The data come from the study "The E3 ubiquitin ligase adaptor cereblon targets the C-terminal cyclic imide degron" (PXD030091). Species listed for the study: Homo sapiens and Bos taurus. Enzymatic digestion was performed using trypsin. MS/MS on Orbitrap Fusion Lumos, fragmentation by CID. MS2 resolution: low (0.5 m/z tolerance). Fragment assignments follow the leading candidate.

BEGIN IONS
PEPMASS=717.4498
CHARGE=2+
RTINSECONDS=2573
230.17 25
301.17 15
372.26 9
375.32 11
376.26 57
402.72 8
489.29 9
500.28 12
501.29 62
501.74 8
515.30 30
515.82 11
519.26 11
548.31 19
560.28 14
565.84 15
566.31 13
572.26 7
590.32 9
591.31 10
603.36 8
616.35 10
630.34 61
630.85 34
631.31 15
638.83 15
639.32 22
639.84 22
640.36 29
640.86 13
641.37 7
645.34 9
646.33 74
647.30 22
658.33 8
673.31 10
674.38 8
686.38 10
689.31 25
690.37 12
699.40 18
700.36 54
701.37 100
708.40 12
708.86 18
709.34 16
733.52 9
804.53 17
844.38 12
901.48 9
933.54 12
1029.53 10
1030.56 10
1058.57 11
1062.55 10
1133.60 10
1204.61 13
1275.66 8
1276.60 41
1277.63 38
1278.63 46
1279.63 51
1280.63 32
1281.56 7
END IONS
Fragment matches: b5 at 701.37, b3 at 501.29, b4 at 630.34, y1 at 376.26, y3 at 804.53, b1 at 301.17, y4 at 933.54, prec-H2O²⁺ at 708.40, b6 at 1058.57, y6 at 1133.60, y5 at 1062.55, y2 at 733.52, b2 at 372.26
Candidate sequences:
1) [TMT6plex]-AAEEAK[TMT6plex]K[TMT6plex] [near certain, 99%]
Calculated monoisotopic mass: 1432.8858 Da
Share of listed intensity explained: 29%
Bonds covered: 6 of 6
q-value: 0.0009